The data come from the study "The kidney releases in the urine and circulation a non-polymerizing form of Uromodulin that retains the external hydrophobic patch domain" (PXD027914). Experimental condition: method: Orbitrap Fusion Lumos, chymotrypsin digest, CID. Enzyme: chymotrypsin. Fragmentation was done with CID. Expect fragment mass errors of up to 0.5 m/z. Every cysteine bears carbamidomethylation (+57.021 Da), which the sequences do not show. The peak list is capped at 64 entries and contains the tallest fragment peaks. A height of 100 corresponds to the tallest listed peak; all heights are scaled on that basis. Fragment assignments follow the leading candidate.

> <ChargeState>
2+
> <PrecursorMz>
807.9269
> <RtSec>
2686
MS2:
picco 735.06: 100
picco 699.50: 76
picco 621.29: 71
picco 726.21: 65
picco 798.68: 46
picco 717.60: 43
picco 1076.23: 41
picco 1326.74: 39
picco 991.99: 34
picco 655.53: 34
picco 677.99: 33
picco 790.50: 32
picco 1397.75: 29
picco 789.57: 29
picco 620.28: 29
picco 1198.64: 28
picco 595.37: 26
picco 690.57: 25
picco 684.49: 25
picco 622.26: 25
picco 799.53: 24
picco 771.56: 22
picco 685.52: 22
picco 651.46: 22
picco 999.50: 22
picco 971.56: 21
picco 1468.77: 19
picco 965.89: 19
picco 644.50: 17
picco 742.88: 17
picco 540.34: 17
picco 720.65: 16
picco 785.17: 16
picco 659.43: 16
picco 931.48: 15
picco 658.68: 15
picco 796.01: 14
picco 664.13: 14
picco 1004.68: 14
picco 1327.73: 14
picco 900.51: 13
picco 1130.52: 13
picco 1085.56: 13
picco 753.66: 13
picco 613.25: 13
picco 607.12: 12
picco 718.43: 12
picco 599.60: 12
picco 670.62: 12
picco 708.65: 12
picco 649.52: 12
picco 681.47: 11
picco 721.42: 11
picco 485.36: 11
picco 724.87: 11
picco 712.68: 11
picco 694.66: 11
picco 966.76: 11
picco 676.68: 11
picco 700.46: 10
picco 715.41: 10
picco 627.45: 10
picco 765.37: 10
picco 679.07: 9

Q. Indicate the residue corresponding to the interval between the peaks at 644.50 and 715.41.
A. The gap comes to 70.91. The residue that fits is alanine (A), residue mass 71.04.

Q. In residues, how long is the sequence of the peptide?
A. Length: 16 residues.

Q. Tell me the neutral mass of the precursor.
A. 1613.839 Da, the result of (m/z minus 1.00728) times 2.

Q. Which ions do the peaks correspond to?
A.
y6: 644.50
y7: 715.41
y9: 931.48
y11: 1130.52
b5: 485.36
b7: 684.49
b8: 771.56
b9: 900.51
b10: 971.56
b11: 1085.56
b12: 1198.64
b13: 1326.74
b14: 1397.75
b14^2+: 699.50
b15: 1468.77
b15^2+: 735.06
b6-H2O: 595.37
precursor-H2O^2+: 798.68
b13 isotope: 1327.73

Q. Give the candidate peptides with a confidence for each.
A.
1. KGSLVQASEANLQAAQ (99%)

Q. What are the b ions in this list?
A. b5, b7, b8, b9, b10, b11, b12, b13, b14 and b15.

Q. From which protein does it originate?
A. Inter-alpha-trypsin inhibitor heavy chain H1 (ITIH1, P19827), residues 341 to 356.